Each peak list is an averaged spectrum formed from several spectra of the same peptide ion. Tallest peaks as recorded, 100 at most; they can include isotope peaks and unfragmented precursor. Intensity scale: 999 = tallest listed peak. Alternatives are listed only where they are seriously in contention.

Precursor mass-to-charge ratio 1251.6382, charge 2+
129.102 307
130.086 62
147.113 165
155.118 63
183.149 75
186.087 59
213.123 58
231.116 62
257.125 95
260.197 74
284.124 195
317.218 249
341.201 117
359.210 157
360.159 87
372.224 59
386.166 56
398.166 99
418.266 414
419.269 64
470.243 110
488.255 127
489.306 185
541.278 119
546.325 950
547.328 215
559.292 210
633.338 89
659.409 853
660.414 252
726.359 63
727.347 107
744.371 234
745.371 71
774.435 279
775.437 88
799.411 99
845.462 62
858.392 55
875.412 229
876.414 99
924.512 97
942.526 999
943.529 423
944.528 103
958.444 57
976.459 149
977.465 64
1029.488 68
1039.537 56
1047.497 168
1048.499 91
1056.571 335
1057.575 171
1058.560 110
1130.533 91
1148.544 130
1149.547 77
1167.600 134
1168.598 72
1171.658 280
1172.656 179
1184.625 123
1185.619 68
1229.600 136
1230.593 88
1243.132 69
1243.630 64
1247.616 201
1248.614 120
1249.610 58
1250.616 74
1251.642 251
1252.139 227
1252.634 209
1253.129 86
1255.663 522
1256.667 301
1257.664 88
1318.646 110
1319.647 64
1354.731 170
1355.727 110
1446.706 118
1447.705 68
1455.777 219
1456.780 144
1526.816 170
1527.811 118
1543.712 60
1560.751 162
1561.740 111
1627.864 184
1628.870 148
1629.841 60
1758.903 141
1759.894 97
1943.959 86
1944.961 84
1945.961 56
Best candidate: KMVEAGQMTATVAQNPADIGATGLK (confidence 99%)
Fragment assignments: y(1) +K = 147.113, y(2) +L = 260.197, y(3) +G = 317.218, y(4) +T = 418.266, y(5) +A = 489.306, y(6) +G = 546.325, y(7) +I = 659.409, y(8) +D = 774.435, y(10) +PA = 942.526, y(11) +N = 1056.571, y(12) +Q = 1184.625, y(13) +A = 1255.663, y(14) +V = 1354.731, y(15) +T = 1455.777, y(16) +A = 1526.816, y(17) +T = 1627.864, y(18) +M = 1758.903, b(3) +KMV = 359.210, b(4) +E = 488.255, b(5) +A = 559.292, b(7) +GQ = 744.371, b(8) +M = 875.412, b(9) +T = 976.459, b(10) +A = 1047.497, b(11) +T = 1148.544, b(12) +V = 1247.616, b(13) +A = 1318.646, b(14) +Q = 1446.706, b(15) +N = 1560.751, y(1)-18 = 129.102, y(1)-17 = 130.086, y(10)-18 = 924.512, y(11)-17 = 1039.537, y(12)-17 = 1167.600, b(3)-18 = 341.201, b(4)-18 = 470.243, b(5)-18 = 541.278, b(7)-18 = 726.359, b(7)-17 = 727.347, b(8)-17 = 858.392, b(9)-18 = 958.444, b(10)-18 = 1029.488, b(11)-18 = 1130.533, b(12)-18 = 1229.600, b(15)-17 = 1543.712, parent^2 = 1251.642, int(GQ) = 186.087, int(MV) = 231.116, int(AGQ) = 257.125, int(PAD) = 284.124, int(MVE) = 360.159, int(EAGQ) = 386.166, int(NPAD) = 398.166, y(4) M+1 = 419.269, y(6) M+1 = 547.328, y(7) M+1 = 660.414, b(7) M+1 = 745.371, y(8) M+1 = 775.437, b(8) M+1 = 876.414, y(10) M+1 = 943.529, y(10) M+2 = 944.528, b(9) M+1 = 977.465, b(10) M+1 = 1048.499, y(11) M+1 = 1057.575, b(11) M+1 = 1149.547, y(12)-17 M+1 = 1168.598, y(12) M+1 = 1185.619, b(12)-18 M+1 = 1230.593, b(12) M+1 = 1248.614, b(12) M+2 = 1249.610, b(12) M+3 = 1250.616, parent^2 M+1 = 1252.139, parent^2 M+2 = 1252.634, parent^2 M+3 = 1253.129, y(13) M+1 = 1256.667, y(13) M+2 = 1257.664, b(13) M+1 = 1319.647, y(14) M+1 = 1355.727, b(14) M+1 = 1447.705, y(15) M+1 = 1456.780, y(16) M+1 = 1527.811, b(15) M+1 = 1561.740, y(17) M+1 = 1628.870, y(18) M+1 = 1759.894

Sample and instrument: In terms of species, the sample is from Escherichia coli. The spectra were recorded with HCD fragmentation.